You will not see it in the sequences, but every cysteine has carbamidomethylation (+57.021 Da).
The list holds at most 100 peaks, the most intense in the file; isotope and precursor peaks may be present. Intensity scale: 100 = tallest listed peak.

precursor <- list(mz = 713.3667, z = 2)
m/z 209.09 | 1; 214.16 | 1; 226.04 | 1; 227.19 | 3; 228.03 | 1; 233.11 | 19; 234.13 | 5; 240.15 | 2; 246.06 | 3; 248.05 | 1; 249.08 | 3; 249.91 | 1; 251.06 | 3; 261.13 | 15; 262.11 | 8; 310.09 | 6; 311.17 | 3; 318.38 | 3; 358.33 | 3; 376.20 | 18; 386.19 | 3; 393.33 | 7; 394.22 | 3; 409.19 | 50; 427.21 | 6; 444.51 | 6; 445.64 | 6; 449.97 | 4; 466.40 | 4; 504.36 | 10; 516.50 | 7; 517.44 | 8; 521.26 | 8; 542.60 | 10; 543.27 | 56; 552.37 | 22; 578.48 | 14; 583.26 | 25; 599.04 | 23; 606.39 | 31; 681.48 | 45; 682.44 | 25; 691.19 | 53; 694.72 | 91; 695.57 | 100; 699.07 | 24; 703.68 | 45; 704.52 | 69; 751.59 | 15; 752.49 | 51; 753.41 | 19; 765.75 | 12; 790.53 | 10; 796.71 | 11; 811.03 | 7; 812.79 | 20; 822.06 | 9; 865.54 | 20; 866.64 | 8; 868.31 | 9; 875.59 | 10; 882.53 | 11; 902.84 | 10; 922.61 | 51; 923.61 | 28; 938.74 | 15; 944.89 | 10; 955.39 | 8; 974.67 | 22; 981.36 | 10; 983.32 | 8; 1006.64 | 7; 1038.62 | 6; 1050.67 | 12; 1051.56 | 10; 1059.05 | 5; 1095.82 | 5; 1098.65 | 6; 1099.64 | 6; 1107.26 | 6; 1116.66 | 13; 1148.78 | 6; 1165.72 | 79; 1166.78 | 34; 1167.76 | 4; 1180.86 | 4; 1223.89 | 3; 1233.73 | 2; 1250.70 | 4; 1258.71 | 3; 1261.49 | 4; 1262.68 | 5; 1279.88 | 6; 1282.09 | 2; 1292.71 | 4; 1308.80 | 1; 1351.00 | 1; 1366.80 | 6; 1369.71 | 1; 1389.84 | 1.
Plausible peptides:
#1 FIDQGLAEELYK (99%)
Molecular formula: C66H100N14O21
Theoretical neutral mass: 1424.7187 Da
Precursor error: +0.1 ppm
Share of listed intensity explained: 42%
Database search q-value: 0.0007
Ions assigned:
552.37 y4
681.48 y5
752.49 y6
865.54 y7
922.61 y8
1050.67 y9
1165.72 y10
261.13 b2
376.20 b3
504.36 b4
1116.66 b10
358.33 b3-H2O
543.27 b5-H2O
1098.65 b10-H2O
1262.68 b11-NH3
233.11 a2
704.52 precursor-H2O++
682.44 y5 M+1
753.41 y6 M+1
866.64 y7 M+1
923.61 y8 M+1
1051.56 y9 M+1
1166.78 y10 M+1

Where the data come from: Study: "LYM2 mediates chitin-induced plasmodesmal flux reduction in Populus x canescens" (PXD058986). The origin of the sample is Populus tremula x Populus alba. The peptides come from proteins digested with trypsin. What were the spectra measured on? LTQ Orbitrap Velos. MS2 resolution: low (0.5 m/z tolerance).